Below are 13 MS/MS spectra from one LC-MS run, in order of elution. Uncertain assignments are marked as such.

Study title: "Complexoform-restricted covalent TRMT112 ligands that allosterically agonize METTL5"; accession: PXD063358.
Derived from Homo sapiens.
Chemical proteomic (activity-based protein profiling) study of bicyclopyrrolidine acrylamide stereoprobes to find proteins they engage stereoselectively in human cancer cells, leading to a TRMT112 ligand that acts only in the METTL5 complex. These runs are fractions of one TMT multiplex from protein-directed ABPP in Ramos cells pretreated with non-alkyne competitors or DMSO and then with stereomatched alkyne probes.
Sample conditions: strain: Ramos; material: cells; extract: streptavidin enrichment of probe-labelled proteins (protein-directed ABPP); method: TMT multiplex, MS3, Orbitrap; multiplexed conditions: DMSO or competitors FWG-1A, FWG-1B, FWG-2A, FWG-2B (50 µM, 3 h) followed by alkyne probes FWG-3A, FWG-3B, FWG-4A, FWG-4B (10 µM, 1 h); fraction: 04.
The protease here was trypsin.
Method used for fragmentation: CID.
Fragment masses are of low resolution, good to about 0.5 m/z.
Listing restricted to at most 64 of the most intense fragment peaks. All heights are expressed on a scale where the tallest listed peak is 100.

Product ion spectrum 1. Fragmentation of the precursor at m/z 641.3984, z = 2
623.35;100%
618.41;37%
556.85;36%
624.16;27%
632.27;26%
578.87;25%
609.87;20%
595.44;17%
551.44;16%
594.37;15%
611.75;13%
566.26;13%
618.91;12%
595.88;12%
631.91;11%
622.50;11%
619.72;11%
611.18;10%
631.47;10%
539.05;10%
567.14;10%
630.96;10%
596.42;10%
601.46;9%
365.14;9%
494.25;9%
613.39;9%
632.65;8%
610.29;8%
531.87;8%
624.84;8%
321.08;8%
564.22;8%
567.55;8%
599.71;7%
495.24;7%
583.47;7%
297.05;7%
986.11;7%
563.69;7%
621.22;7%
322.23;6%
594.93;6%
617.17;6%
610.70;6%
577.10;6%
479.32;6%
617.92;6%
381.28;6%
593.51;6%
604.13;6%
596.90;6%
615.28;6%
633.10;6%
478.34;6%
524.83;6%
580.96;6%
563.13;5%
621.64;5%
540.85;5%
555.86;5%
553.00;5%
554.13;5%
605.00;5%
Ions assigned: none
Proposed peptide: no confident match

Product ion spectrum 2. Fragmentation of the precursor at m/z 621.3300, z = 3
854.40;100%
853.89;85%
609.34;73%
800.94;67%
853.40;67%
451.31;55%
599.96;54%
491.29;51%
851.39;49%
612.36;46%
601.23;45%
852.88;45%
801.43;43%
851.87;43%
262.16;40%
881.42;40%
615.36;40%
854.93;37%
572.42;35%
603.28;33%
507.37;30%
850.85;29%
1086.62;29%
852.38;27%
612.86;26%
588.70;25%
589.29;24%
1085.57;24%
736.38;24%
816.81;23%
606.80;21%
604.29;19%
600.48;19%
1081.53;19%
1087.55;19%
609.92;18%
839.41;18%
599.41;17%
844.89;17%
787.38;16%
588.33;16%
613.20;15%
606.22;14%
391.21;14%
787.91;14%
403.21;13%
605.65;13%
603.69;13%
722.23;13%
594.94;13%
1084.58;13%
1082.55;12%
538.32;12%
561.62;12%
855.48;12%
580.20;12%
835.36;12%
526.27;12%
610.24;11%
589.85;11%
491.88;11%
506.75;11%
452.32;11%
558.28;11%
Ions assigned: 262.16 -> y2+, 391.21 -> y3+, 881.42 -> y7+, 491.29 -> b3++, 736.38 -> b7++, 800.94 -> b8++, 844.89 -> b9++, 615.36 -> parent-H2O+++
Proposed peptide: [TMTpro]-K[TMTpro]EDTYPEESR
Conf.: 45%
Runners-up: something unlisted (55%)

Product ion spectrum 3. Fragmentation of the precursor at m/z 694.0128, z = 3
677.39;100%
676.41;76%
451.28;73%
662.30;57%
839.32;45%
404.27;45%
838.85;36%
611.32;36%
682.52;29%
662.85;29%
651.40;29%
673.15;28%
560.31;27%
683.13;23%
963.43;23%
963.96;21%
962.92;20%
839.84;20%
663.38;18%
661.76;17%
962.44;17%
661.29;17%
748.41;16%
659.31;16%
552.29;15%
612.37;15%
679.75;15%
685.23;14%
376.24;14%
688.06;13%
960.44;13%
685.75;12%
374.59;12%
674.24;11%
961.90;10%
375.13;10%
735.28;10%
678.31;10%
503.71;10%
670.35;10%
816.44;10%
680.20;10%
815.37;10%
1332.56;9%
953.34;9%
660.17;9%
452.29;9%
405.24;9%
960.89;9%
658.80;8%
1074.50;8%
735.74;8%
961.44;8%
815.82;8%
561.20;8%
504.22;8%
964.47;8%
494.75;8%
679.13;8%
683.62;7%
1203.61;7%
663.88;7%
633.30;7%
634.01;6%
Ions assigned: 451.28 -> y1+, 611.32 -> y2+, 748.41 -> y3+, 503.71 -> y5++, 633.30 -> y8++, 839.32 -> y12++, 404.27 -> b1+, 1074.50 -> b8+, 1203.61 -> b9+, 1332.56 -> b10+, 735.28 -> b11++, 815.82 -> b12++, 376.24 -> a1+, 374.59 -> y6+++ or y3++, 405.24 -> b1+ 13C, 452.29 -> y1+ 13C, 612.37 -> y2+ 13C
Proposed peptide: [TMTpro]-VPGEQGSDEEHC[Carbamidomethyl]K[TMTpro]
Conf.: 90%

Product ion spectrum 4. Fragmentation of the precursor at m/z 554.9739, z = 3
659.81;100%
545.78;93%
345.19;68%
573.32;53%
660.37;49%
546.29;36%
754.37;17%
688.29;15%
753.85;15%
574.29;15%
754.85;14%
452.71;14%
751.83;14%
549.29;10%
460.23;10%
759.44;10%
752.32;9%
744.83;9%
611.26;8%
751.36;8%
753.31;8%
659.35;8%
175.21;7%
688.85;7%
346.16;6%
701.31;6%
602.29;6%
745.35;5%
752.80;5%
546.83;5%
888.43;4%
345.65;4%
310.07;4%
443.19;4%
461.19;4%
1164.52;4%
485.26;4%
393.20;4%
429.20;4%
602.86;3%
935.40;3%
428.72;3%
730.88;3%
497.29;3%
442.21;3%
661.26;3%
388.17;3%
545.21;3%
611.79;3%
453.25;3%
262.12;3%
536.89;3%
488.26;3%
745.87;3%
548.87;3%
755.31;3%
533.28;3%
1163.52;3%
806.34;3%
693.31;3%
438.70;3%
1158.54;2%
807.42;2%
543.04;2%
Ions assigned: none
Proposed peptide: unassigned

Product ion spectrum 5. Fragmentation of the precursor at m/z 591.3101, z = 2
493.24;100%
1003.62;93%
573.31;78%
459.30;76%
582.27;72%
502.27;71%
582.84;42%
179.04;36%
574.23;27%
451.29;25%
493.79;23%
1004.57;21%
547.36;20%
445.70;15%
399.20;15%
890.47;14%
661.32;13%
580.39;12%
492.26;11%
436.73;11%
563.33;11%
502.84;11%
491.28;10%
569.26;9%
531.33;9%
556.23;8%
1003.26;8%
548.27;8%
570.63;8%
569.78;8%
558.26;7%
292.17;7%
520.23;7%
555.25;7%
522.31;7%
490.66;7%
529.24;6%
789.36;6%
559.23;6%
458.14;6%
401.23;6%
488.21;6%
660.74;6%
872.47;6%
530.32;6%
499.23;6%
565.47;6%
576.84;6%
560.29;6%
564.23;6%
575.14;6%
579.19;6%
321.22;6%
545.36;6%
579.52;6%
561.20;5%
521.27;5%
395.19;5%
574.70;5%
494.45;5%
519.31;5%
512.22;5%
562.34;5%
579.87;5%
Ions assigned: none
Proposed peptide: no peptide assigned

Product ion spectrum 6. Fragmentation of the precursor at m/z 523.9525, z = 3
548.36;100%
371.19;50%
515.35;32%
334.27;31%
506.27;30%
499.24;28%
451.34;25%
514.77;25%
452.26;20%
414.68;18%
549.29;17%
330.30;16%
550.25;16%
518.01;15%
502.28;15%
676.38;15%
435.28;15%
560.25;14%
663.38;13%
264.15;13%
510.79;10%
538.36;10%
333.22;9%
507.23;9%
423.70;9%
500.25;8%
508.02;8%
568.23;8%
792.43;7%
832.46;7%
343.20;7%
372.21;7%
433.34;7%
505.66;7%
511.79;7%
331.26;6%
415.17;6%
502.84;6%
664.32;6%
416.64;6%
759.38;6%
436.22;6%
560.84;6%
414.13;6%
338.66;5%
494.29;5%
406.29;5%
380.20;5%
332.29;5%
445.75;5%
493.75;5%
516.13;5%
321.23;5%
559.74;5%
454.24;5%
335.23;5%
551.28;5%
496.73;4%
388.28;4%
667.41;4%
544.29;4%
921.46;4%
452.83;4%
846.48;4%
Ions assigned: 451.34 -> y3+, 548.36 -> y4+, 663.38 -> y5+, 560.25 -> b7++, 321.23 -> y2-NH3+, 518.01 -> parent-H2O+++, 664.32 -> y5+ 13C
Proposed peptide: [TMTpro]-MLVMQDPIYR
Conf.: 80%
Runners-up: something unlisted (20%)

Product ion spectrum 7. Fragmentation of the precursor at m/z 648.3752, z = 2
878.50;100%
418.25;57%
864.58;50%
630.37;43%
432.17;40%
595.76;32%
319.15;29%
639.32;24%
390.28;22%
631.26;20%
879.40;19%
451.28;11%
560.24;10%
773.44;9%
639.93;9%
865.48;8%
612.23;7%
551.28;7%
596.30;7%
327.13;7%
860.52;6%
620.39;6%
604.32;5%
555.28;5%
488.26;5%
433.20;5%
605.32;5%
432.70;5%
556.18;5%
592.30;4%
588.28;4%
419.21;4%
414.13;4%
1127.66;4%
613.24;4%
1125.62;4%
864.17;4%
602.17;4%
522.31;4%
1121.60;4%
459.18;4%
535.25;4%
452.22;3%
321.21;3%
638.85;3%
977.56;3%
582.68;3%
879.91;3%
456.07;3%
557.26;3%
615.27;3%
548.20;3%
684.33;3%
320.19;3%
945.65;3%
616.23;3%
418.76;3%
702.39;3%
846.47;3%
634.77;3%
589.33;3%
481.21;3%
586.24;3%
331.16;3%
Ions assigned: none
Proposed peptide: unknown

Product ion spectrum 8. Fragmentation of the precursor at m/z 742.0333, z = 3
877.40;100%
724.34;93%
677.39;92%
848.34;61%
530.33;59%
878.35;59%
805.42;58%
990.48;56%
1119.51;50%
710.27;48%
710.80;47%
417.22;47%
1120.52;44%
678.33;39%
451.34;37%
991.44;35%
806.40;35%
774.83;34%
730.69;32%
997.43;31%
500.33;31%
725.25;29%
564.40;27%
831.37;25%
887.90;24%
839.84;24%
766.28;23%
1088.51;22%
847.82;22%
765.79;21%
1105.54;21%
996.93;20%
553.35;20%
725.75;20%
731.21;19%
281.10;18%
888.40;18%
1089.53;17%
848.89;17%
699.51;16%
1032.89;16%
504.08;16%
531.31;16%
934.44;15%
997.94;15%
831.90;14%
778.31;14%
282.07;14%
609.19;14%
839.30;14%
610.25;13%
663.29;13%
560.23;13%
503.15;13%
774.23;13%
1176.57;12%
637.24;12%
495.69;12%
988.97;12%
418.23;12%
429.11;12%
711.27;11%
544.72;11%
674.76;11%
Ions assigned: none
Proposed peptide: not identified

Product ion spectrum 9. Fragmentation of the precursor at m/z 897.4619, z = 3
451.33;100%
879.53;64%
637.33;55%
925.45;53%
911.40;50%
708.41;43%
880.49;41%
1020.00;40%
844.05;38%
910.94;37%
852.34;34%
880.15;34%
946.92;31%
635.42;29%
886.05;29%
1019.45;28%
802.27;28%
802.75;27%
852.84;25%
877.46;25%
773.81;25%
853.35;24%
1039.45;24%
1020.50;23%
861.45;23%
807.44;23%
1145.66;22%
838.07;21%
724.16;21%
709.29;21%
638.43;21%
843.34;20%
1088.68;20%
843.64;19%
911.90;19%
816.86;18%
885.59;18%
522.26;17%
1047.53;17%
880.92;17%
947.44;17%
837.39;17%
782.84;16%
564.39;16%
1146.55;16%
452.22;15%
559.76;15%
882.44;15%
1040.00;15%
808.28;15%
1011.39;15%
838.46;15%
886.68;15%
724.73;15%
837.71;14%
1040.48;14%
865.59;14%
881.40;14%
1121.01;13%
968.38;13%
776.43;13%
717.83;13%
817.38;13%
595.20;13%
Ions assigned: none
Proposed peptide: no peptide assigned

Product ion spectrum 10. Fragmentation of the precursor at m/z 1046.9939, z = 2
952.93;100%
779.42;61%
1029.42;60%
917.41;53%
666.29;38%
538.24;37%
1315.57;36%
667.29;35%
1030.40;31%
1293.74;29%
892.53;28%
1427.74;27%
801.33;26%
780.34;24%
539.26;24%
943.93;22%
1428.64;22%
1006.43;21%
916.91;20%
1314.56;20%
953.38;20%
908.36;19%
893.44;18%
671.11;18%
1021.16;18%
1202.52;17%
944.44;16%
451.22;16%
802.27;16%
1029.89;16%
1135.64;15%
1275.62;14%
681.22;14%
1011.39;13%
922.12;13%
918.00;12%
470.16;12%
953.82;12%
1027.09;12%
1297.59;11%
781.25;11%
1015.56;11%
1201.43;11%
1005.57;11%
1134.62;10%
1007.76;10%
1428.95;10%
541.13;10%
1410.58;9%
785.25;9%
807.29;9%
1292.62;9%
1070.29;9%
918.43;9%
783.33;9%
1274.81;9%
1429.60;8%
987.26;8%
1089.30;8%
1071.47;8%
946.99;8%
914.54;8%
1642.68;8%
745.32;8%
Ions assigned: 451.22 -> y3+, 538.24 -> y4+, 666.29 -> y5+, 779.42 -> y6+, 892.53 -> y7+, 1005.57 -> y8+, 1134.62 -> y9+, 1292.62 -> y11+, 917.41 -> y16++, 952.93 -> y17++, 801.33 -> b7+, 1201.43 -> b11+, 1314.56 -> b12+, 1427.74 -> b13+, 1642.68 -> b15+, 783.33 -> b7-H2O+, 1297.59 -> b12-NH3+, 1410.58 -> b13-NH3+, 780.34 -> y6+ 13C, 802.27 -> b7+ 13C, 893.44 -> y7+ 13C, 1428.64 -> b13+ 13C
Proposed peptide: [Acetyl]-M[Oxidation]APEENAGTELLLQSFER
Conf.: 99%

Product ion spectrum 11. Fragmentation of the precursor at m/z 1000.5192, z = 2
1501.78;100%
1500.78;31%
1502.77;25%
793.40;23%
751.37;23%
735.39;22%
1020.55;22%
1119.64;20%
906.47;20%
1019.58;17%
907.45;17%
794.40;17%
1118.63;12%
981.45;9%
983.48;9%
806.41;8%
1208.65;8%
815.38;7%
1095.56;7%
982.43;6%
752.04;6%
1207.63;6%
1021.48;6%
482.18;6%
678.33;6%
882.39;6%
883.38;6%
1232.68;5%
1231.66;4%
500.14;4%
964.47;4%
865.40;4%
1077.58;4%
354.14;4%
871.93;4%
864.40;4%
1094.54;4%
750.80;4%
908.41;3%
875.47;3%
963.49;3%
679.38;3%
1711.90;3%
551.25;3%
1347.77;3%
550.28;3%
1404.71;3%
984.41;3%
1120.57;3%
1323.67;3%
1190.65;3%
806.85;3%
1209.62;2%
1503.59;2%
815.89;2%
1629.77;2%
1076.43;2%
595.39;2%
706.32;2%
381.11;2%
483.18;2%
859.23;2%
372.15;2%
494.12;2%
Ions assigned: none
Proposed peptide: none found

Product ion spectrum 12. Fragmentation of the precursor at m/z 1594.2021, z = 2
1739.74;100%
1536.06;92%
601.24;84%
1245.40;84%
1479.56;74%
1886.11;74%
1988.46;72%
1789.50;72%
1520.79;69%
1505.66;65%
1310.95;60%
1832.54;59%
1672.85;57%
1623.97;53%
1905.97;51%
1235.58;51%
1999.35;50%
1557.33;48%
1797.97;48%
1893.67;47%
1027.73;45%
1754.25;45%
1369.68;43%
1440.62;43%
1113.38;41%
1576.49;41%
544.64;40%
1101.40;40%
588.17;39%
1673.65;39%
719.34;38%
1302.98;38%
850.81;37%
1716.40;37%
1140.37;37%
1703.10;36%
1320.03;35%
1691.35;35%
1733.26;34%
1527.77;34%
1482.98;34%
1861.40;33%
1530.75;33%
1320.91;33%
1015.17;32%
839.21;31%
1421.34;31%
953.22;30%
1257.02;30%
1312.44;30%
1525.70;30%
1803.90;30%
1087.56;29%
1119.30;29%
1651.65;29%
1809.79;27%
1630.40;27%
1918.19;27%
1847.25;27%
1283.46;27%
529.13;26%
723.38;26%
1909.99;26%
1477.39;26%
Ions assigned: none
Proposed peptide: unidentified

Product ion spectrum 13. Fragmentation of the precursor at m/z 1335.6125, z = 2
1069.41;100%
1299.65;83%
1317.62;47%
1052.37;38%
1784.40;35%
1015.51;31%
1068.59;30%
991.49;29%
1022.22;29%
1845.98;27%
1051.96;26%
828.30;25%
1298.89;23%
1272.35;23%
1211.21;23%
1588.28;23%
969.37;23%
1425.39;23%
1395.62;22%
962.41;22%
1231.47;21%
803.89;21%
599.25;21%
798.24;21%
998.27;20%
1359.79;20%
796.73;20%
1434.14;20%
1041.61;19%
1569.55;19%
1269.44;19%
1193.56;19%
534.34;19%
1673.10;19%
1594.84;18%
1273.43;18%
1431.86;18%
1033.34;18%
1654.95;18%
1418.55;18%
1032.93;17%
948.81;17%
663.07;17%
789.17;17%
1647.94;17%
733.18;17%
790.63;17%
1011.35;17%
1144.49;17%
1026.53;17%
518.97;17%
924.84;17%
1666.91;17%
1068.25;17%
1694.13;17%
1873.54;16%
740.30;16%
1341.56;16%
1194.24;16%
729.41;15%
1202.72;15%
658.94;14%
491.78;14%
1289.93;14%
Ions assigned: none
Proposed peptide: unidentified